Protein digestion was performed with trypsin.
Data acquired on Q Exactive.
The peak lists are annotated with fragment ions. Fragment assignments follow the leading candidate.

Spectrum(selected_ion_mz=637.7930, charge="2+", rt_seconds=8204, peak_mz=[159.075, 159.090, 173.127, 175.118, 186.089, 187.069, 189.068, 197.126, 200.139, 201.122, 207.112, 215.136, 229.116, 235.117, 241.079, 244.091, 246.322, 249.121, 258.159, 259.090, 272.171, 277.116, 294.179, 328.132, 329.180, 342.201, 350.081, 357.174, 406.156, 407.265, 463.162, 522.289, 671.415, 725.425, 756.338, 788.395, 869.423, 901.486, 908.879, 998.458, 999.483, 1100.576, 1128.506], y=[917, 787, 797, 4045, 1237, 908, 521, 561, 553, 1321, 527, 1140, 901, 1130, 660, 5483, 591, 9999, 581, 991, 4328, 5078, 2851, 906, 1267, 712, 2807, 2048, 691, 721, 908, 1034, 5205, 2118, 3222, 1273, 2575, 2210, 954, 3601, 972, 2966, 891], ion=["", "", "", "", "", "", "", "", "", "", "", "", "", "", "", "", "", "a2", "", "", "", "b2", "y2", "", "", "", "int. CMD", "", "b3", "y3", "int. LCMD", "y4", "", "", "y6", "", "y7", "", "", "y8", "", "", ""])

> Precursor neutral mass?
Applying (m/z − 1.00728) × 2 yields 1273.571 Da.

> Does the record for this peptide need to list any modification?
No, nothing to report.

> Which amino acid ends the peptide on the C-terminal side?
Residue: lysine (K).

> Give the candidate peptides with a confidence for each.
#1 FEELCMDLFK | 99%

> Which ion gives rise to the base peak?
What appears at m/z 249.121 is a2, namely the first 2 residues (FE), charge 1+, minus CO.

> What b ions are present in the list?
b2 and b3.